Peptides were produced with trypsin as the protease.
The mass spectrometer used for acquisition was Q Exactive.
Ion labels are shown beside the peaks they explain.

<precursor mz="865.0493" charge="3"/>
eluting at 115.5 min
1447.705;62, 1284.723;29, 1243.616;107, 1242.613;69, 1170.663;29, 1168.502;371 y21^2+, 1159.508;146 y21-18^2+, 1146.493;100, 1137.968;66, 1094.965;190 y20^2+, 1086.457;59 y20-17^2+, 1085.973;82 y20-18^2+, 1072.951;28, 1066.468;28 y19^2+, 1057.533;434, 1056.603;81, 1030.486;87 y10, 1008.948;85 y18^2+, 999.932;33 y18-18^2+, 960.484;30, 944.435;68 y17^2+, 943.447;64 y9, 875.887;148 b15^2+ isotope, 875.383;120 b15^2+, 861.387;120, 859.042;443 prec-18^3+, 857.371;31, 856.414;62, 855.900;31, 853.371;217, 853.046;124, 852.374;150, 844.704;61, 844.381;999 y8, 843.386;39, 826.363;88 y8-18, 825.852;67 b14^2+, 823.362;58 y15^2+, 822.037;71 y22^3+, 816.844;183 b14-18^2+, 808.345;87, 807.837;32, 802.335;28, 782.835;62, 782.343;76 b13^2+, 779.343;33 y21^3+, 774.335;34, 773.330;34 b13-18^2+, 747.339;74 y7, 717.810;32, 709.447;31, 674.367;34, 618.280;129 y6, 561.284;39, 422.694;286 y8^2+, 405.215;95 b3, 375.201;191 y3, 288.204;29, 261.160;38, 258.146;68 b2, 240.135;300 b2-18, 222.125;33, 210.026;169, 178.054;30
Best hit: EKFGDELETAYLESVPEGADAER and a potassium ion in place of a proton (+37.956 Da), position not fixed by the fragments
Certainty: high